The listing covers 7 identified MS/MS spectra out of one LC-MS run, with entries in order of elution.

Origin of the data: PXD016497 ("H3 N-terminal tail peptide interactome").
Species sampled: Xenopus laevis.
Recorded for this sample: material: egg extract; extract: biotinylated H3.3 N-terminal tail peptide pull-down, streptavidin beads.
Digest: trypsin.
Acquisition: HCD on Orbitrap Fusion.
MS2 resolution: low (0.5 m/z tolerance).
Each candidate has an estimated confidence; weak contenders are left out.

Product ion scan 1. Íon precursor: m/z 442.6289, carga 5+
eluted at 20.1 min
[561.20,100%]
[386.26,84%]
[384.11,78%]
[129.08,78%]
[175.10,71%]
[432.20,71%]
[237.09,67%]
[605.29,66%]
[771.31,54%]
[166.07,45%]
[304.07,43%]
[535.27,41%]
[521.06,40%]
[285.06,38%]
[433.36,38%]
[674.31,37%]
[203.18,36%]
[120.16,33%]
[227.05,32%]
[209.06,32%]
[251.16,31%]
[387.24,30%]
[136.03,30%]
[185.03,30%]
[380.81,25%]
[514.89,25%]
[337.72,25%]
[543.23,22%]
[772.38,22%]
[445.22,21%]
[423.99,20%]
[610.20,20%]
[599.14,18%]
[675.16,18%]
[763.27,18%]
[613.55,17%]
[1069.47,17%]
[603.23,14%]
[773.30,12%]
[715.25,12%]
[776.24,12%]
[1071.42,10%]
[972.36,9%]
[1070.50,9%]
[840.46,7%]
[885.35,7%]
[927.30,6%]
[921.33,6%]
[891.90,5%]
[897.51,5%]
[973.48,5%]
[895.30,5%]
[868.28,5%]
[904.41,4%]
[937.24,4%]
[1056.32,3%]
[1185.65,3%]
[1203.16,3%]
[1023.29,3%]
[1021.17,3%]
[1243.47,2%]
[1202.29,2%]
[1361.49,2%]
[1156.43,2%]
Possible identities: {"VHFFTQDHKPSNPLEKER": 0.99}
Identified fragments: 120.16 imm F | 175.10 y1 | 209.06 a2 | 237.09 b2 | 304.07 y2 | 337.72 y5²⁺ | 380.81 b6²⁺ or b9³⁺ | 384.11 b3 | 386.26 y6²⁺ | 432.20 y3 | 535.27 y9²⁺ | 543.23 y4-H2O | 561.20 y4 | 599.14 y10²⁺ | 610.20 b10-H2O²⁺ | 674.31 y5 | 675.16 y5 isotope | 771.31 y6 | 772.38 y6 isotope | 885.35 y7 | 904.41 y15-H2O²⁺ | 972.36 y8 | 973.48 y8 isotope | 1069.47 y9 | 1070.50 y9 isotope

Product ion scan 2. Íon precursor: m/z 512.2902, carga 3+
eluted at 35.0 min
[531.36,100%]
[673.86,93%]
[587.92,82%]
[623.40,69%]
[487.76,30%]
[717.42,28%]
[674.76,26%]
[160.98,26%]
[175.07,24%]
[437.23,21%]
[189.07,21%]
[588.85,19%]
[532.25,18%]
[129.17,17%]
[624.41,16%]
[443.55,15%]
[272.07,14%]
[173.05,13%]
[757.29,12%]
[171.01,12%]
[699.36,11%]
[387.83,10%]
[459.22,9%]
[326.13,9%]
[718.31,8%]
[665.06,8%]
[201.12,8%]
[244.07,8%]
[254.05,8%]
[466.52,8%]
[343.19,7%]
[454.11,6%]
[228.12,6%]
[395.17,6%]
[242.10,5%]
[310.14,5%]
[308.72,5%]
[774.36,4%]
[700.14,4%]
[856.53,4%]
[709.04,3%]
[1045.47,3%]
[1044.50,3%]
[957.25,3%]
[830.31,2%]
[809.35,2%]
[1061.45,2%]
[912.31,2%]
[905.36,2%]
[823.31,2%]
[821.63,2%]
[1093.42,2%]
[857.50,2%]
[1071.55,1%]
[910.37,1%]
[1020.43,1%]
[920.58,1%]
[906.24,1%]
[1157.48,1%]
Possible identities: {"TSTALSTVGTAITRR": 0.99}
Identified fragments: 160.98 a2 | 171.01 b2-H2O | 175.07 y1 | 189.07 b2 | 272.07 b3-H2O | 308.72 y5²⁺ | 343.19 b4-H2O | 387.83 y7²⁺ | 437.23 y8²⁺ | 487.76 y9²⁺ | 531.36 y10²⁺ | 587.92 y11²⁺ | 623.40 y12²⁺ | 665.06 y13-H2O²⁺ | 673.86 y13²⁺ | 699.36 y6-H2O | 717.42 y6 or y14²⁺ | 774.36 y7 | 856.53 y8-NH3 | 857.50 y8-NH3 isotope | 1044.50 y10-NH3 | 1061.45 y10

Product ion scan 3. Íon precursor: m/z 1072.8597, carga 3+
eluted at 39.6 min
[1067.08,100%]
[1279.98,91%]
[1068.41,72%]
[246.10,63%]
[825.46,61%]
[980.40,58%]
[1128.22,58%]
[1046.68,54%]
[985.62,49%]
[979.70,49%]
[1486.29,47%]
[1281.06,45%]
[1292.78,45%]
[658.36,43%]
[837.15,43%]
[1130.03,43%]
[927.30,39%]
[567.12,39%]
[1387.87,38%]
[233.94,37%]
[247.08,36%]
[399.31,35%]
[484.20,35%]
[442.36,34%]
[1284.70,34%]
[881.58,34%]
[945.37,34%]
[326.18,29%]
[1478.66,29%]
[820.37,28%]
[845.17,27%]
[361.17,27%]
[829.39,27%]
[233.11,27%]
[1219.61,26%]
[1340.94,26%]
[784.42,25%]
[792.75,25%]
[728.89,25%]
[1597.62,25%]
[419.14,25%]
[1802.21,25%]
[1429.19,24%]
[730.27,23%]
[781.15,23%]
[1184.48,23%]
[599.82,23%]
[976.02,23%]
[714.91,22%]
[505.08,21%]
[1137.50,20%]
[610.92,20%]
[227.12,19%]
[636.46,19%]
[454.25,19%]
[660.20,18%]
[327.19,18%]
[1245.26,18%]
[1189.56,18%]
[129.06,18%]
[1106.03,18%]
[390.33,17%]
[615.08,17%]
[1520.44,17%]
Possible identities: {"FLEKDESIRVTHESSAQEGQSEAPSIDVK": 0.99}
Identified fragments: 129.06 y1-H2O | 233.11 a2 | 246.10 y2 | 361.17 y3 | 390.33 b3 | 610.92 b16³⁺ | 658.36 y6 | 660.20 b11²⁺ | 730.27 y14²⁺ | 792.75 b13²⁺ | 881.58 y17²⁺ | 945.37 y9 | 979.70 b17²⁺ | 1067.08 p-H2O³⁺ | 1128.22 y21²⁺ | 1184.48 y22²⁺ | 1189.56 a10 | 1279.98 b23²⁺ | 1292.78 y24²⁺ | 1387.87 y13 | 1478.66 y27²⁺ | 1486.29 b27²⁺

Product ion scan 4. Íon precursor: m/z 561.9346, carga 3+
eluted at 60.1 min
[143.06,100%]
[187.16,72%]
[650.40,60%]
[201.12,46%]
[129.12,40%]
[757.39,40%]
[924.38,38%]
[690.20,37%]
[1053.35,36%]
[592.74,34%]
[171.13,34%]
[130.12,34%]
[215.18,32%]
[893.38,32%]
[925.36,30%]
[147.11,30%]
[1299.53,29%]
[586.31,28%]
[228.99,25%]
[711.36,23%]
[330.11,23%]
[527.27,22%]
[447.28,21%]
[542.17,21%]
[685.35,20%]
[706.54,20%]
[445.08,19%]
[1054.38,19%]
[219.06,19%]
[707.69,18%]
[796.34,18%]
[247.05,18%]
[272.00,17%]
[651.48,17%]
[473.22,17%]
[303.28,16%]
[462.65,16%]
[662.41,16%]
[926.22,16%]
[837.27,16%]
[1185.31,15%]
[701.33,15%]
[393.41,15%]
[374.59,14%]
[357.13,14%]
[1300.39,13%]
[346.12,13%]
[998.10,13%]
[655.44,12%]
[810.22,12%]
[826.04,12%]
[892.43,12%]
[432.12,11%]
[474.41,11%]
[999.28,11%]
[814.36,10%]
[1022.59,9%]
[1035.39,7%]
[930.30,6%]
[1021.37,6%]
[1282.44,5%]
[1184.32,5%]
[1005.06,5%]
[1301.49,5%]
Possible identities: {"GLTLDMESFEEERK": 0.99}
Identified fragments: 129.12 y1-H2O | 143.06 a2 | 147.11 y1 | 171.13 b2 | 272.00 b3 | 303.28 y2 | 432.12 y3 | 462.65 y7²⁺ | 527.27 y8²⁺ | 592.74 y9²⁺ | 650.40 y10²⁺ | 690.20 y5 | 757.39 y12²⁺ | 814.36 y13²⁺ | 837.27 y6 | 924.38 y7 | 1035.39 y8-H2O | 1053.35 y8 | 1054.38 y8 isotope | 1184.32 y9 | 1282.44 y10-NH3 | 1299.53 y10 | 1300.39 y10 isotope

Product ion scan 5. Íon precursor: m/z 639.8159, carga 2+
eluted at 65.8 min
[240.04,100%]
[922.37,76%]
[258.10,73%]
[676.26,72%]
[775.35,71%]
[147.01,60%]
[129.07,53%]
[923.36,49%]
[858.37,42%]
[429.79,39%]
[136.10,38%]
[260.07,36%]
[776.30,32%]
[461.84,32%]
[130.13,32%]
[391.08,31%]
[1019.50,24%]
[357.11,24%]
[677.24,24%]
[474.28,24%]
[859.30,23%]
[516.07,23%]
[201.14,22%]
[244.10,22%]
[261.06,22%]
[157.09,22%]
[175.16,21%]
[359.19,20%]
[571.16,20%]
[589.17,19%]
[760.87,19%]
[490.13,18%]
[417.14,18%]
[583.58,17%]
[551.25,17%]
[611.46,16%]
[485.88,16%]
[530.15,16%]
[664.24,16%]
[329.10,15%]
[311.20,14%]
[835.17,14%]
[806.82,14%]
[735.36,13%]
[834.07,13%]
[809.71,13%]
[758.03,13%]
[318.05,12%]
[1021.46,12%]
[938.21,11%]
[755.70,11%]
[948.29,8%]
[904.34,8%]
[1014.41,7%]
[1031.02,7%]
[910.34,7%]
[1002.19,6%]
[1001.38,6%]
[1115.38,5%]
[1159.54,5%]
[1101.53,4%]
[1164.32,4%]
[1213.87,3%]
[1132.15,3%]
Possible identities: {"(ac)-ASGVM(ox)VSDDVIK": 0.99}
Identified fragments: 129.07 y1-H2O | 147.01 y1 | 201.14 b2 | 240.04 b3-H2O | 258.10 b3 | 260.07 y2 | 329.10 a4 | 357.11 b4 | 359.19 y3 | 461.84 y8²⁺ | 474.28 y4 | 571.16 y5-H2O | 589.17 y5 | 676.26 y6 | 677.24 y6 isotope | 775.35 y7 | 776.30 y7 isotope | 904.34 y8-H2O | 922.37 y8 | 923.36 y8 isotope | 1001.38 b10-H2O | 1019.50 b10 | 1021.46 y9 | 1115.38 b11-NH3

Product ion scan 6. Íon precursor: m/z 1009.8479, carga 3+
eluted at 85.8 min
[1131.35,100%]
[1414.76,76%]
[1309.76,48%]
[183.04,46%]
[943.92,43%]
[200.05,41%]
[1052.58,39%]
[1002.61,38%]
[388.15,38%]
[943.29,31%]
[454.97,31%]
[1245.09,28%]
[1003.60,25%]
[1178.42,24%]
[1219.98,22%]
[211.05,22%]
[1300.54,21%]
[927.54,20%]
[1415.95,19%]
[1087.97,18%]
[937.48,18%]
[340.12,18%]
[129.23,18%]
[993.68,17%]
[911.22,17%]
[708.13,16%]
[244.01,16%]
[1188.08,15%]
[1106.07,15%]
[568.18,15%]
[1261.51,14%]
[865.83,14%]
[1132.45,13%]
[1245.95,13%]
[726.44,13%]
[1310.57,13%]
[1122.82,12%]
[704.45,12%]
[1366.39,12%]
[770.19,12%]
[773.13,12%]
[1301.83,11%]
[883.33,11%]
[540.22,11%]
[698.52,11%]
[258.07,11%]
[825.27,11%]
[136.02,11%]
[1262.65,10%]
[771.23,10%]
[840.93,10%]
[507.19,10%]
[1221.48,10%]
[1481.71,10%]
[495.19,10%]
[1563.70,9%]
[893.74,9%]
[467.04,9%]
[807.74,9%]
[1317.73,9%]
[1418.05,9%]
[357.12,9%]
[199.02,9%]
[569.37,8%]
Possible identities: {"AQPIEDISAVSWNQQVQHILSSAHPSGK": 0.90}
Identified fragments: 183.04 b2-NH3 | 200.05 b2 | 388.15 y4 | 507.19 y5-H2O | 770.19 y8 or b14²⁺ | 865.83 y16²⁺ | 883.33 y9 | 911.22 y25³⁺ | 943.92 y26³⁺ | 993.68 y18-H2O²⁺ | 1002.61 y18²⁺ | 1087.97 y20²⁺ | 1131.35 y21²⁺ | 1188.08 y22²⁺ | 1245.09 y23²⁺ | 1261.51 y12 | 1262.65 y12 isotope | 1309.76 y24²⁺ | 1366.39 y25²⁺ | 1414.76 y26²⁺

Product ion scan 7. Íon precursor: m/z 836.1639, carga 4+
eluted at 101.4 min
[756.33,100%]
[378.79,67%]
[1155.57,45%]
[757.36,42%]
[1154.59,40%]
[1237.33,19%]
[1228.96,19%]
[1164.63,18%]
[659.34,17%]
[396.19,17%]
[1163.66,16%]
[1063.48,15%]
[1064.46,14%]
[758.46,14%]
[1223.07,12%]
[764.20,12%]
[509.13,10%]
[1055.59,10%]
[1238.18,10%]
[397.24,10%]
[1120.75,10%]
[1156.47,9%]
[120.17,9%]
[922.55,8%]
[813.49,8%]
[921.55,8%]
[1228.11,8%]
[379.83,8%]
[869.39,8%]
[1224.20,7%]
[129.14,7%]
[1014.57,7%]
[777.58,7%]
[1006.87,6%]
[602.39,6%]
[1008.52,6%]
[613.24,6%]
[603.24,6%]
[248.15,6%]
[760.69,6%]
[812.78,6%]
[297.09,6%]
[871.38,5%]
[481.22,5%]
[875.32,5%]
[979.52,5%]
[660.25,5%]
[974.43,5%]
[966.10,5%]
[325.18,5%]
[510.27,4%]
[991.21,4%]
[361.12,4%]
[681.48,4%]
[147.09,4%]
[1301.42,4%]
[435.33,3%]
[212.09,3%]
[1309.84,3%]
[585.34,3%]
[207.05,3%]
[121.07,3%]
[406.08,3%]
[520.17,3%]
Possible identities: {"SGNFNKDEDSETFSFHPSVISFLPGGLAITK": 0.90}
Identified fragments: 120.17 imm F | 147.09 y1 | 248.15 y2 | 361.12 y3 | 378.79 y8²⁺ | 406.08 b4 | 435.33 y9²⁺ | 509.13 y10²⁺ | 520.17 b5 | 585.34 y6-NH3 | 602.39 y6 | 659.34 y7 | 660.25 y7 isotope | 756.33 y8 | 757.36 y8 isotope | 869.39 y9 | 875.32 b8-NH3 | 921.55 b16²⁺ | 1063.48 b19²⁺ | 1154.59 b21-H2O²⁺ | 1163.66 b21²⁺ | 1228.11 b22-H2O²⁺ | 1237.33 b22²⁺